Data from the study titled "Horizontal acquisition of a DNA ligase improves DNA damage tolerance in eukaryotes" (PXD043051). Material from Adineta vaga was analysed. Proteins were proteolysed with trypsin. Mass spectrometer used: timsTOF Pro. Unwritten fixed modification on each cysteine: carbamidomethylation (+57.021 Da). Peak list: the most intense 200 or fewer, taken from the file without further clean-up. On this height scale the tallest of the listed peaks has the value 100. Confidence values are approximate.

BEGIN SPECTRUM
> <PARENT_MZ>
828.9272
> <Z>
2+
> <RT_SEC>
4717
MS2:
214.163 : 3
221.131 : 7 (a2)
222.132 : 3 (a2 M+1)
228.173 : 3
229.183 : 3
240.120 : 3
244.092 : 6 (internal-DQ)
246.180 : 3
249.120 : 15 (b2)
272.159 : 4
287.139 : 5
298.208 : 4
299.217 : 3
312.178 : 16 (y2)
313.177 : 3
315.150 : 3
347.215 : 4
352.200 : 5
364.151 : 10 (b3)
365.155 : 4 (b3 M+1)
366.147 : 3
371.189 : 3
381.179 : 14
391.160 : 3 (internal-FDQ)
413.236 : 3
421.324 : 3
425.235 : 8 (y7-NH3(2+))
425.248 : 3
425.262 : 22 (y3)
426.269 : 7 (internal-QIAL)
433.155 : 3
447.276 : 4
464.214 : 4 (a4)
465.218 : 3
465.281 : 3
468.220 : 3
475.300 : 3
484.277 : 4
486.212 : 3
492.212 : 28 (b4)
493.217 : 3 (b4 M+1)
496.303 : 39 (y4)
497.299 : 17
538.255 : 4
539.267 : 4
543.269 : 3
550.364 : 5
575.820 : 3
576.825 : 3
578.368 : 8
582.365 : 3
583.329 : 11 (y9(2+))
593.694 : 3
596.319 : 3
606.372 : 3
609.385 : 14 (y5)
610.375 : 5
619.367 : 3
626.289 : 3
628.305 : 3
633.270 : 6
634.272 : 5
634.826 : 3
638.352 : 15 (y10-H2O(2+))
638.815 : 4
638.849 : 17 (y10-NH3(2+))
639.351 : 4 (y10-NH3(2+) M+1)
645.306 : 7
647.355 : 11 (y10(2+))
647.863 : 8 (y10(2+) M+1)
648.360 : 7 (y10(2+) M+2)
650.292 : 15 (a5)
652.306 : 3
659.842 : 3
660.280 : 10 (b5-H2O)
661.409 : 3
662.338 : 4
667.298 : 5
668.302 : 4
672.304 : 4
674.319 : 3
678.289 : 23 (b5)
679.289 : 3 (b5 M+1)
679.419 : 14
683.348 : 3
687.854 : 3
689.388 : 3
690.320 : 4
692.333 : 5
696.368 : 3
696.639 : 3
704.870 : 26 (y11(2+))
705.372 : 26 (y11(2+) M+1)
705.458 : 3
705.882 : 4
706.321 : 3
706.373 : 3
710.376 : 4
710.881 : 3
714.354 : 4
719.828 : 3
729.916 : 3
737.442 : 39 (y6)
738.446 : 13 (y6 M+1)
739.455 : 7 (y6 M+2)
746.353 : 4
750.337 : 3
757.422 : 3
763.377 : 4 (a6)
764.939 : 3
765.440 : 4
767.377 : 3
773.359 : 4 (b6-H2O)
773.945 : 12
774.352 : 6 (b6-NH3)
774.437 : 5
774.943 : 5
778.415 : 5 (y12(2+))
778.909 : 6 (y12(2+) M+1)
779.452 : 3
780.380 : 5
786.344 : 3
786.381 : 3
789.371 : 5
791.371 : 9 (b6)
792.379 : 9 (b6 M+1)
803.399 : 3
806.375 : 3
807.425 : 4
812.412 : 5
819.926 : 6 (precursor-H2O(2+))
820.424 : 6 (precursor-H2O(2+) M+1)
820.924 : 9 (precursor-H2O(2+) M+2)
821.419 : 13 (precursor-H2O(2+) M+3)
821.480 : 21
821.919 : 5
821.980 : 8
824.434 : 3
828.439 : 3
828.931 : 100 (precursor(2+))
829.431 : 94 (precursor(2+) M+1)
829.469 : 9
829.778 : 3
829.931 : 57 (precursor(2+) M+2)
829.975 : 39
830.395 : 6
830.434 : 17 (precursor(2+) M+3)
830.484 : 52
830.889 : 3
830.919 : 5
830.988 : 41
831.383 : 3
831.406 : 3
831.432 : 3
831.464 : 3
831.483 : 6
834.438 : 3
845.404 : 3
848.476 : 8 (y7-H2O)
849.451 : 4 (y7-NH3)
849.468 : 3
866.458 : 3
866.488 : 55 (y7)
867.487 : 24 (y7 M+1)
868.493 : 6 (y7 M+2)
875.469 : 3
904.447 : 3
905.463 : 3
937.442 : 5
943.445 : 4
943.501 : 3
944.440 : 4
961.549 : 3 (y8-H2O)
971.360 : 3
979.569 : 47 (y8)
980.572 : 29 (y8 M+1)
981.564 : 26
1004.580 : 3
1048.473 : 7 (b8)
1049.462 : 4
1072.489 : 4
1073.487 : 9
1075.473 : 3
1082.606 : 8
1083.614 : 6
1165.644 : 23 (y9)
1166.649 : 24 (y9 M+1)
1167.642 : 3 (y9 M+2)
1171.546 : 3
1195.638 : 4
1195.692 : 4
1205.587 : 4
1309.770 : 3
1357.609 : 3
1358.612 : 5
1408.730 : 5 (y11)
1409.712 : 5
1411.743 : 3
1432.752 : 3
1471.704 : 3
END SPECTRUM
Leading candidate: TFDQWLEQIALHR (confidence 0.99)
Modified residues: none
Formula: C76H113N21O21
Calculated monoisotopic mass: 1655.8420 Da
Mass error: -1.3 ppm
Share of listed intensity explained: 58%
Bond coverage: 11 of 12
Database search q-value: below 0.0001
Likely also present: AILADVEYLEFEDK/2 at m/z 827.92, with b5 = 484.277, y4 = 538.255, y5 = 667.298, y6 = 780.380, y7 = 943.445, y8 = 1072.489, y9 = 1171.546, y11 = 1357.609